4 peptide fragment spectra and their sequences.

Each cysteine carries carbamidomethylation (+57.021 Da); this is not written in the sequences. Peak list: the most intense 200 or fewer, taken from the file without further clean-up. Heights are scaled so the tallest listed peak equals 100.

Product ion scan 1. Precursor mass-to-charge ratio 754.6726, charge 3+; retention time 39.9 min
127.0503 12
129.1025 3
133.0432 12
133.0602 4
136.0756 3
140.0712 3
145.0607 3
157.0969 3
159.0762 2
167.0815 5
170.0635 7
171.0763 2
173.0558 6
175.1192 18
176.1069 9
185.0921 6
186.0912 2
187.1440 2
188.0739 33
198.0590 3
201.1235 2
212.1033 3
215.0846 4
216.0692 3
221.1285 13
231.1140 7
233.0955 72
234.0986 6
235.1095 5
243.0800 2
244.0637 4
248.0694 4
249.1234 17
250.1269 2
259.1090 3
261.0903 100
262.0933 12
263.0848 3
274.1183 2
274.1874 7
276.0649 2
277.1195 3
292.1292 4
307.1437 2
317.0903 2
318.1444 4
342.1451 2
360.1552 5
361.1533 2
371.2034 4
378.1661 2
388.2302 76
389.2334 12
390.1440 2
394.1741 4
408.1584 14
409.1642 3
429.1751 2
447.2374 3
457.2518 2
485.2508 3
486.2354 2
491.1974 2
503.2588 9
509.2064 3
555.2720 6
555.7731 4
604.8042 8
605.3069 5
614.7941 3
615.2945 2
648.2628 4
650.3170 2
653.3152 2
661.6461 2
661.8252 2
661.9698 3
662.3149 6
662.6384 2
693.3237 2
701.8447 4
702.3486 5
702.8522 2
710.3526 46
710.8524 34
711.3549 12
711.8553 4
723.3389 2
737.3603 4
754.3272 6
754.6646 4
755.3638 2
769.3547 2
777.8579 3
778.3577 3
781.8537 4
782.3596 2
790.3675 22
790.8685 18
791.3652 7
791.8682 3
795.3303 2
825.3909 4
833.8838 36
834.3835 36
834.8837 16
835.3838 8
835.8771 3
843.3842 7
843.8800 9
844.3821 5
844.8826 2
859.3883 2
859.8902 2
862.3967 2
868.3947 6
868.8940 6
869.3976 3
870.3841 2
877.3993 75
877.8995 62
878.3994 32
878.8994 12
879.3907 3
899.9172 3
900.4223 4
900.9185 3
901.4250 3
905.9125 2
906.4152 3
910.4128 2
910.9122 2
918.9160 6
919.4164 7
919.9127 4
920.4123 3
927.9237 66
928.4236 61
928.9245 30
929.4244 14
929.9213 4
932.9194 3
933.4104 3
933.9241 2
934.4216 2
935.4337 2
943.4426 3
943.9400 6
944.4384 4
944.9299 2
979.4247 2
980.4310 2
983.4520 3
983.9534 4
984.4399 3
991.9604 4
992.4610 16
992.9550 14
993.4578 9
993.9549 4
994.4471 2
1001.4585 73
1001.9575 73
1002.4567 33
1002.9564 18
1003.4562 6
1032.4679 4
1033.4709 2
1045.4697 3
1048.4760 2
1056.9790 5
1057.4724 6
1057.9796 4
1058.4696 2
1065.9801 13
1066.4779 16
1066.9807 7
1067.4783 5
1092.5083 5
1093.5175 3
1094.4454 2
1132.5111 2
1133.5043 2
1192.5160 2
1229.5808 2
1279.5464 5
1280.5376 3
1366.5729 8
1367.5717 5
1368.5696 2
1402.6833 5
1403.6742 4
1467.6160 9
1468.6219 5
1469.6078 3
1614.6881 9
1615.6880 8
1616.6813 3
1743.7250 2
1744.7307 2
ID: MEFTSSCPNVSERSFDNVR - 99%
Peak labels:
261.0903: b(2)
388.2302: y(3)
877.3993: y(15)(2+)
1001.4585: y(17)(2+)
1001.9575: y(17)(2+) isotope
233.0955: a(2)
927.9237: y(16)(2+)
877.8995: y(15)(2+) isotope
928.4236: y(16)(2+) isotope
710.3526: y(12)(2+)
834.3835: y(14)(2+) isotope
833.8838: y(14)(2+)
710.8524: y(12)(2+) isotope
1002.4567: y(17)(2+) 2nd isotope
878.3994: y(15)(2+) 2nd isotope
928.9245: y(16)(2+) 2nd isotope
790.3675: y(13)(2+)
175.1192: y(1)
1002.9564: y(17)(2+) 3rd isotope
790.8685: y(13)(2+) isotope
249.1234: int FT
992.4610: y(17)-H2O(2+)
834.8837: y(14)(2+) 2nd isotope
1066.4779: y(18)(2+) isotope
929.4244: y(16)(2+) 3rd isotope
992.9550: y(17)-H2O(2+) isotope
408.1584: b(3)
1065.9801: y(18)(2+)
221.1285: int FT-CO
389.2334: y(3) isotope
878.8994: y(15)(2+) 3rd isotope
711.3549: y(12)(2+) 2nd isotope
262.0933: b(2) isotope
133.0432: immonium C(cam)
993.4578: y(17)-H2O(2+) 2nd isotope
503.2588: y(4)
835.3838: y(14)(2+) 3rd isotope
604.8042: y(10)(2+)
231.1140: int FT-H2O
274.1874: y(2)
791.3652: y(13)(2+) 2nd isotope
1066.9807: y(18)(2+) 2nd isotope
919.4164: y(16)-H2O(2+) isotope
555.2720: y(9)(2+)
234.0986: a(2) isotope
1057.4724: y(18)-H2O(2+) isotope
918.9160: y(16)-H2O(2+)
868.3947: y(15)-H2O(2+)
868.8940: y(15)-H2O(2+) isotope
1402.6833: y(12)-NH3
235.1095: int SF
1067.4783: y(18)(2+) 3rd isotope
605.3069: y(10)(2+) isotope
1092.5083: y(9)-NH3
1056.9790: y(18)-H2O(2+)
702.3486: y(12)-NH3(2+) isotope
360.1552: int EFT-H2O
711.8553: y(12)(2+) 3rd isotope
919.9127: y(16)-H2O(2+) 2nd isotope
754.6646: prec(3+)
1057.9796: y(18)-H2O(2+) 2nd isotope
248.0694: int SC
701.8447: y(12)-NH3(2+)
737.3603: y(6)
371.2034: y(3)-NH3
555.7731: y(9)(2+) isotope
993.9549: y(17)-H2O(2+) 3rd isotope
781.8537: y(13)-NH3(2+)
409.1642: b(3) isotope
920.4123: y(16)-H2O(2+) 3rd isotope
485.2508: y(4)-H2O
869.3976: y(15)-H2O(2+) 2nd isotope
259.1090: int EF-H2O
277.1195: int EF
447.2374: y(7)(2+)
509.2064: b(4)
212.1033: int PN
1093.5175: y(9)-NH3 isotope
791.8682: y(13)(2+) 3rd isotope
390.1440: b(3)-H2O
661.8252: y(11)(2+)
782.3596: y(13)-NH3(2+) isotope
702.8522: y(12)-NH3(2+) 2nd isotope
250.1269: int FT isotope
491.1974: b(4)-H2O
486.2354: y(4)-NH3
243.0800: b(2)-H2O
653.3152: y(11)-NH3(2+)
378.1661: int EFT

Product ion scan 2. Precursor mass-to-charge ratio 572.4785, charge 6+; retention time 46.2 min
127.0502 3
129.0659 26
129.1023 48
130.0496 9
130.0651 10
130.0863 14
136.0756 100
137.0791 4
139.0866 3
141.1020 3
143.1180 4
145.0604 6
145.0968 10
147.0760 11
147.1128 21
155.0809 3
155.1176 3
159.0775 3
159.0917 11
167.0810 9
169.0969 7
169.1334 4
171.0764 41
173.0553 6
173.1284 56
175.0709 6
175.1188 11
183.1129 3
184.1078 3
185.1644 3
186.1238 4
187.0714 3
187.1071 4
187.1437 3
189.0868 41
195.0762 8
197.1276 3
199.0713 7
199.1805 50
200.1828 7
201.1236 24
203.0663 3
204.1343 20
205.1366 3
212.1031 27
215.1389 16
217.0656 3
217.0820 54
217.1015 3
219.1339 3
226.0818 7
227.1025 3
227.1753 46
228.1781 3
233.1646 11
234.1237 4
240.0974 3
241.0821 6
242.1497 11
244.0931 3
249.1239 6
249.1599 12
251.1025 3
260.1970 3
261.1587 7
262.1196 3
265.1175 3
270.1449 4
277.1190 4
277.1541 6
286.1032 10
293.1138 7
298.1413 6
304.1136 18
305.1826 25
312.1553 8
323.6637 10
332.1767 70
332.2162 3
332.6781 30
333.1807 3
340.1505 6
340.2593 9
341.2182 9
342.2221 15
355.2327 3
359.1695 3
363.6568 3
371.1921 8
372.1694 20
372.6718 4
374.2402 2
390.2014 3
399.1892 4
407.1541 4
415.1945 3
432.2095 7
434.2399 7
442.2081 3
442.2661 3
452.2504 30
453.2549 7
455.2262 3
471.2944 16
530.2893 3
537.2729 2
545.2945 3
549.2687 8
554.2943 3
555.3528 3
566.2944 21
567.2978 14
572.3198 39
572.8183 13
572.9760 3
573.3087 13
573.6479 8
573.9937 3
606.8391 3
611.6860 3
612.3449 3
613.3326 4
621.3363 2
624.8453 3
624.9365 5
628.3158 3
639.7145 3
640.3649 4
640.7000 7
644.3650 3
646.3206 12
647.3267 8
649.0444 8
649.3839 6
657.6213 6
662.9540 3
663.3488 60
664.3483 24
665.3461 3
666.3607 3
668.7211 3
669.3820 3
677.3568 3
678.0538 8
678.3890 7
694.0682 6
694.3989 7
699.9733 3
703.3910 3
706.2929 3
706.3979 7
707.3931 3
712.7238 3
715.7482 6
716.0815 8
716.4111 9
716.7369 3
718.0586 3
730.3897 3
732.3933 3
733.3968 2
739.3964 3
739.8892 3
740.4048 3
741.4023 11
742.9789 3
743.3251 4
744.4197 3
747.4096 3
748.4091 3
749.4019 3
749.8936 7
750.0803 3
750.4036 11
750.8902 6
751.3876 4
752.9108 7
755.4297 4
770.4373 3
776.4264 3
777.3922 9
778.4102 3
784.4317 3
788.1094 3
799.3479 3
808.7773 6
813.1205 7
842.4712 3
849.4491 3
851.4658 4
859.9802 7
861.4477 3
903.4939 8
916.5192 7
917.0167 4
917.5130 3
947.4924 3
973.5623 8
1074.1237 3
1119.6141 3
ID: TDSLSSLRPIKVDSQEHKIILYENPNFTGK - 90%
Peak labels:
136.0756: immonium Y
332.1767: y(6)(2+)
663.3488: y(6)
173.1284: int SL-CO
217.0820: b(2)
199.1805: int II-CO
129.1023: y(1)-H2O
227.1753: int II
189.0868: a(2)
332.6781: y(6)(2+) isotope
452.2504: y(4)
212.1031: int NP
305.1826: y(3)
664.3483: y(6) isotope
201.1236: int SL
566.2944: y(5)
147.1128: y(1)
204.1343: y(2)
304.1136: b(3)
130.0863: y(1)-NH3
567.2978: y(5) isotope
646.3206: y(6)-NH3
249.1599: int LY-CO
741.4023: b(14)-H2O(2+)
750.4036: b(14)(2+)
147.0760: int SS-CO
286.1032: b(3)-H2O
323.6637: y(6)-NH3(2+)
340.2593: int IIL
777.3922: y(7)
549.2687: y(5)-NH3
647.3267: y(6)-NH3 isotope
293.1138: int YE
226.0818: int EN-H2O
200.1828: int II-CO isotope
434.2399: y(4)-H2O
453.2549: y(4) isotope
199.0713: b(2)-H2O
249.1239: int FT
175.0709: int SS
277.1541: int LY
234.1237: int NF-CO
137.0791: immonium Y isotope
187.1071: y(2)-NH3
640.3649: int PIKVDS
186.1238: y(2)-H2O
407.1541: int YEN
399.1892: b(4)-H2O
265.1175: int YE-CO
359.1695: int PNF
262.1196: int NF
244.0931: int EN
665.3461: y(6) 2nd isotope
947.4924: b(17)(2+)
159.0775: int TG
228.1781: int II isotope
183.1129: int SL-H2O
203.0663: int DS
184.1078: int NP-CO
750.0803: b(20)(3+)
205.1366: y(2) isotope
333.1807: y(6)(2+) 2nd isotope

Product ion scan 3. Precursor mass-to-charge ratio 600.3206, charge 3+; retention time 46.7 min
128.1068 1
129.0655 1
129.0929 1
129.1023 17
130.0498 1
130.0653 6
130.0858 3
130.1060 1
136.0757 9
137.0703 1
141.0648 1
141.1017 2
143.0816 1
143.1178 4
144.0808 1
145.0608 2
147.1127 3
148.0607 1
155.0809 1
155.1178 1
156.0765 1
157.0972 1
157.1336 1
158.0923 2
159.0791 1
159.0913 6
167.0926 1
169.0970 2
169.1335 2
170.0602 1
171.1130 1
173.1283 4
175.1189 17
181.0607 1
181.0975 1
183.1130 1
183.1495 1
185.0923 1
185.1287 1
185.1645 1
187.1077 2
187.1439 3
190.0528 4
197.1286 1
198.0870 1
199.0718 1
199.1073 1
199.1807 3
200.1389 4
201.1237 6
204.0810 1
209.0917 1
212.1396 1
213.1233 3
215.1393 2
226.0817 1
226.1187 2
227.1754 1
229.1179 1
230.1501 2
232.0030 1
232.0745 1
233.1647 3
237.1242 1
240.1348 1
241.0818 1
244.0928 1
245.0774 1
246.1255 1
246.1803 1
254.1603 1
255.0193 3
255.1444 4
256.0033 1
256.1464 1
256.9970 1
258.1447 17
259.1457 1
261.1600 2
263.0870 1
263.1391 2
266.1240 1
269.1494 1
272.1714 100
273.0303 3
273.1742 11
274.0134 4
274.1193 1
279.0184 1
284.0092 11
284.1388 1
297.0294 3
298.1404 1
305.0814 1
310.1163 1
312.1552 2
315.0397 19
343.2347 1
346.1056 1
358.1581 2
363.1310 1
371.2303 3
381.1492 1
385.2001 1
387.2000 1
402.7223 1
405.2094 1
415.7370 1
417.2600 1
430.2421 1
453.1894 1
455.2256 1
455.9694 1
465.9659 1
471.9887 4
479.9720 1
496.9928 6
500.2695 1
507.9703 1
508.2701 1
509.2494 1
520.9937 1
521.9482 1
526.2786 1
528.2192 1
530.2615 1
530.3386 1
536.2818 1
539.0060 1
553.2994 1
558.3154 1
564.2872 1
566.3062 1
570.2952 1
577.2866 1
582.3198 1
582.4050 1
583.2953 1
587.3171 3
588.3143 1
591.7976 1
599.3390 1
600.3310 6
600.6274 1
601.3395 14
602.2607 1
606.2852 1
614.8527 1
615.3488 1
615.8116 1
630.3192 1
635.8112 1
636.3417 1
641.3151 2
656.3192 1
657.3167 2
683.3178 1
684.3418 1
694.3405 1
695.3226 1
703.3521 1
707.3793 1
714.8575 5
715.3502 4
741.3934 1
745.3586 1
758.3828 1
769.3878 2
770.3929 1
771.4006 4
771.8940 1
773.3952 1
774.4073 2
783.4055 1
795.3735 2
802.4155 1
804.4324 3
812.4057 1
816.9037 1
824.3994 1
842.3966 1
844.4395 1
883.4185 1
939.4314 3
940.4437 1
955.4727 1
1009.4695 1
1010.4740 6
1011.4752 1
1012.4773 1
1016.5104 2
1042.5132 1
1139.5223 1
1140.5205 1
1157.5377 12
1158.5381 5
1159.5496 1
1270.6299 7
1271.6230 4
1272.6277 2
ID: SGIIFAGHDKWSLDPR - 90%
Peak labels:
272.1714: y(2)
258.1447: b(3)
175.1189: y(1)
273.1742: y(2) isotope
159.0913: immonium W
201.1237: int SL
714.8575: y(12)(2+)
173.1283: int SL-CO
255.1444: y(2)-NH3
143.1178: int GI-CO
771.4006: y(13)(2+)
199.1807: int II-CO
587.3171: y(5)
233.1647: int IF-CO
371.2303: b(4)
261.1600: int IF
641.3151: y(11)(2+)
158.0923: y(1)-NH3
145.0608: b(2)
230.1501: a(3)
1016.5104: y(8)
229.1179: int LD
254.1603: y(2)-H2O
240.1348: b(3)-H2O
773.3952: y(6)
343.2347: a(4)
577.2866: y(9)(2+)
183.1130: int SL-H2O
387.2000: y(3)
259.1457: b(3) isotope
129.0655: int AG
274.1193: int WS
246.1255: int WS-CO
266.1240: int AGH
171.1130: int GI
227.1754: int II
783.4055: b(8)
256.1464: y(2)-NH3 isotope
570.2952: y(5)-NH3
381.1492: int AGHD
310.1163: int GHD

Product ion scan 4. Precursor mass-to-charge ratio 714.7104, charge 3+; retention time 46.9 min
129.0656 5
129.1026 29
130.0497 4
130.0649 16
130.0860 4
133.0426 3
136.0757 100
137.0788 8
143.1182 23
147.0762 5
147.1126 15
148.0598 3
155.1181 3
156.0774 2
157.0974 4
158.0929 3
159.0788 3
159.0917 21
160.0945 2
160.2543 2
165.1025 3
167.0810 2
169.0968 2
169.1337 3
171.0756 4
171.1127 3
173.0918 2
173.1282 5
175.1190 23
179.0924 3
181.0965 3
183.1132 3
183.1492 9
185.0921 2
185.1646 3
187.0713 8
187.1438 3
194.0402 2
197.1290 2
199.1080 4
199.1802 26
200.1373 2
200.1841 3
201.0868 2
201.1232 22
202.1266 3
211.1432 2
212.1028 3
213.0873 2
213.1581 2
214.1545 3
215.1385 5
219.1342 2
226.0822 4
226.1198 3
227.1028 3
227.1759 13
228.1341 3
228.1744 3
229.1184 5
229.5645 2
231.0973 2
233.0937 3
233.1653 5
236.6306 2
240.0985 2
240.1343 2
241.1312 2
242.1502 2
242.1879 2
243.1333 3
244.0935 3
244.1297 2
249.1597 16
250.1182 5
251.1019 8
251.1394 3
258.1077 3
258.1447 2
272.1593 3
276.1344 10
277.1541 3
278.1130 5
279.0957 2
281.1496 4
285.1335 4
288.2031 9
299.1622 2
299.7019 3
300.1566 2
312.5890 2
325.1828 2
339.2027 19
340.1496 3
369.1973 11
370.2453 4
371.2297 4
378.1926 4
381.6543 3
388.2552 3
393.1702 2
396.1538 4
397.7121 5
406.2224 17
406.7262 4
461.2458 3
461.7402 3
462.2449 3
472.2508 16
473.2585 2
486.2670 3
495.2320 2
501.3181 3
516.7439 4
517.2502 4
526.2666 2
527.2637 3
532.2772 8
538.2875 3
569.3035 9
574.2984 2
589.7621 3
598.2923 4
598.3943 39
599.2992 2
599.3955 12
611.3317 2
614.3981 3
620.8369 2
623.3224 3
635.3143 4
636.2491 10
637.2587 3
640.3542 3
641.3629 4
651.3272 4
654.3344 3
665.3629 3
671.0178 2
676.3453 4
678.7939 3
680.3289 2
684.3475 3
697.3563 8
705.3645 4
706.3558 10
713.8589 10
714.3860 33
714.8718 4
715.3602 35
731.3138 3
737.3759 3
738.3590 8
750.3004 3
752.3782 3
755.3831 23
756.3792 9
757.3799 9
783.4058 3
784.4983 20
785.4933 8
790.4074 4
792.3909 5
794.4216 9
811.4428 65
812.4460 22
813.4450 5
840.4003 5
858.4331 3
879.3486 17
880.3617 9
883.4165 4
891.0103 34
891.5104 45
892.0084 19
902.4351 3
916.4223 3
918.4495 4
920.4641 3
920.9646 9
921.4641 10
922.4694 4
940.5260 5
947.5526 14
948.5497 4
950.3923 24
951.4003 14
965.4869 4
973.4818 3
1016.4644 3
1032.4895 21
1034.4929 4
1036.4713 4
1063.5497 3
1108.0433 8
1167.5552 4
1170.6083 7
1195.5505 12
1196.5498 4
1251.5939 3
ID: QRQNLDYNYYSVPIQIK - 99%
Peak labels:
136.0757: immonium Y
598.3943: y(5)
129.1026: y(1)-H2O
755.3831: b(6)
1032.4895: b(8)
784.4983: y(7)
339.2027: int PIQ
147.1126: y(1)
947.5526: y(8)
1195.5505: b(9)
599.3955: y(5) isotope
921.4641: y(15)-NH3(2+) isotope
920.9646: y(15)-NH3(2+)
137.0788: immonium Y isotope
738.3590: b(6)-NH3
516.7439: b(8)(2+)
378.1926: b(6)(2+)
918.4495: b(7)
948.5497: y(8) isotope
1167.5552: a(9)
517.2502: b(8)(2+) isotope
371.2297: y(3)-NH3
130.0860: y(1)-NH3
1196.5498: b(9) isotope
370.2453: y(3)-H2O
920.4641: y(15)-H2O(2+)
527.2637: b(4)
299.7019: y(5)(2+)
388.2552: y(3)
737.3759: b(6)-H2O
589.7621: b(9)-NH3(2+)
623.3224: b(5)-NH3
640.3542: b(5)
242.1879: y(2)-H2O

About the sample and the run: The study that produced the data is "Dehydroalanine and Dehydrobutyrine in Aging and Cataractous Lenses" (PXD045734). The material is from Homo sapiens. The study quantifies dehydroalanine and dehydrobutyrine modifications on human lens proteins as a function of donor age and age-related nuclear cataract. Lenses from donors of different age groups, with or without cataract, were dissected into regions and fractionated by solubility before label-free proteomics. Lens regions homogenized and split into water-soluble, urea-soluble and urea-insoluble fractions; reduced, alkylated, trypsin-digested, STAGE-tip cleaned; nanoLC C18 90-min gradient, Q Exactive Plus, data-dependent HCD MS/MS. Digested with trypsin. Fragment ions were generated by HCD.